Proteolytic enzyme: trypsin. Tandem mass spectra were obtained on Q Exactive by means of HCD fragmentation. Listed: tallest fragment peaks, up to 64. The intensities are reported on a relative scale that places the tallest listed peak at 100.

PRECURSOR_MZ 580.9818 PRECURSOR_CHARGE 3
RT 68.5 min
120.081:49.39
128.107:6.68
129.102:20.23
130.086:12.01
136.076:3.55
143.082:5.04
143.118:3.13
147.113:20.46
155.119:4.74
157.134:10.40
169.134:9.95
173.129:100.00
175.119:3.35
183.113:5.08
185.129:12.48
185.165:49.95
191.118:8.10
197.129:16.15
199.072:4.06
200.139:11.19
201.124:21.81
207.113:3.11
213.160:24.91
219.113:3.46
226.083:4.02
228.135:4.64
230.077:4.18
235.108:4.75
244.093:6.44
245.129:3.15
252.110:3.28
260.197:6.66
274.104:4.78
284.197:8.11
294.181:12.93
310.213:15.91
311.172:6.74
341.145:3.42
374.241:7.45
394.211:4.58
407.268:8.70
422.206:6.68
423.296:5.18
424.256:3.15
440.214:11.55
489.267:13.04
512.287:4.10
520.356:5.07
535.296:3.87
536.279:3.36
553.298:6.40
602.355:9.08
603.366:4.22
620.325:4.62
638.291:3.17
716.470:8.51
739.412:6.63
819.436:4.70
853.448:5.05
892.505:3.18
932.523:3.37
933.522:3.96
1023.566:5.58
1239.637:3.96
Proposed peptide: VLAAFSEGLNHLDNLK (0.99)
Modified residues: none; Molecular formula: C78H125N21O24; Theoretical neutral mass: 1739.9206 Da; Error: +1.7 ppm; Share of listed intensity explained: 40%; Bonds covered: 11 of 15; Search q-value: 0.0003; Order not shown by the fragments: V1-L2, A4-F5, S6-E7, G8-L9
Explained peaks:
185.165: a2
120.081: imm F
213.160: b2
147.113: y1
129.102: y1-H2O
489.267: y4
130.086: y1-NH3
602.355: y5
284.197: b3
374.241: y3
260.197: y2
739.412: y6
1023.566: y9
853.448: y7
274.104: SEG internal
620.325: y11(2+)
512.287: y9(2+)
1239.637: y11